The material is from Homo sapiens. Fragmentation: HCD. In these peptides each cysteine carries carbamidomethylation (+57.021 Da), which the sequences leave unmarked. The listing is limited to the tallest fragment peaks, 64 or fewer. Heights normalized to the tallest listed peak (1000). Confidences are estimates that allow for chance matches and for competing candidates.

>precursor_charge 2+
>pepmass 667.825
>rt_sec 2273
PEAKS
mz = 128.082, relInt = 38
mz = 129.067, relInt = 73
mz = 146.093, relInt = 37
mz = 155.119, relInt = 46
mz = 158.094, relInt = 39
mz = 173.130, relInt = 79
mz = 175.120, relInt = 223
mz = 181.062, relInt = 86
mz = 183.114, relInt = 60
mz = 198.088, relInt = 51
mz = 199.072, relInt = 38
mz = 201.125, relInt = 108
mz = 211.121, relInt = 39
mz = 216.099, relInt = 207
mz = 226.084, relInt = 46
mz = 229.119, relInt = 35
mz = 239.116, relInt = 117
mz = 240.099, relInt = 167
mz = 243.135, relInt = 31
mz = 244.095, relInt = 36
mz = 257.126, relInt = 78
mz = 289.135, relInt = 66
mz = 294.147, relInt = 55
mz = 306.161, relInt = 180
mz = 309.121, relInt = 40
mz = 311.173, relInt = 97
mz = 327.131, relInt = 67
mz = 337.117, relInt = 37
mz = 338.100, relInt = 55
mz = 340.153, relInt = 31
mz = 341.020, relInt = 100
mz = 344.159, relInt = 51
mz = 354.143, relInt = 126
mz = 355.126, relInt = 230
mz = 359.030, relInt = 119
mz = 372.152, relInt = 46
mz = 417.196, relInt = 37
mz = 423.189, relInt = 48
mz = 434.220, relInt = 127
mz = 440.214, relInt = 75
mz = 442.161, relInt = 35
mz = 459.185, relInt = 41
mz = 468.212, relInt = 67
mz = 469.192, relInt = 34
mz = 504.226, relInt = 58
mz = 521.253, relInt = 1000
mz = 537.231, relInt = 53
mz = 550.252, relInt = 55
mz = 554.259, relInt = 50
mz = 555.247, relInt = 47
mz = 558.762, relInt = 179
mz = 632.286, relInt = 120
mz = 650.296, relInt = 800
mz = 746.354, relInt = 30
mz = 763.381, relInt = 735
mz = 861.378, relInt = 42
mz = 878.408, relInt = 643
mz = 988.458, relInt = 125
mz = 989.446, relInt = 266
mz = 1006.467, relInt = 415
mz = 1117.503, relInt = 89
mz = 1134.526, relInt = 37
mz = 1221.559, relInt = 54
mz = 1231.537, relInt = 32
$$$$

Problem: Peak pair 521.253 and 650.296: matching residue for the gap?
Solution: The interval measures 129.043 and matches glutamate (E), residue mass 129.043.

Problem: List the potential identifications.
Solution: LSQQDLESQMR [99%]

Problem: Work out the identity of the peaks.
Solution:
158.094 y1-NH3
173.130 a2
175.120 y1
183.114 b2-H2O
198.088 internal-SQ-H2O
201.125 b2
216.099 internal-SQ
229.119 internal-DL
243.135 internal-LE
244.095 internal-QD
257.126 internal-QQ
289.135 y2-NH3
306.161 y2
311.173 b3-H2O
344.159 internal-SQQ
372.152 internal-QQD
417.196 y3-NH3
434.220 y3
440.214 b4-NH3
459.185 internal-SQQD
504.226 y4-NH3
521.253 y4
554.259 b5-H2O
555.247 b5-NH3
558.762 y9-H2O^2
632.286 y5-H2O
650.296 y5
746.354 y6-NH3
763.381 y6
861.378 y7-NH3
878.408 y7
988.458 y8-H2O
989.446 y8-NH3
1006.467 y8
1117.503 y9-NH3
1134.526 y9
1221.559 y10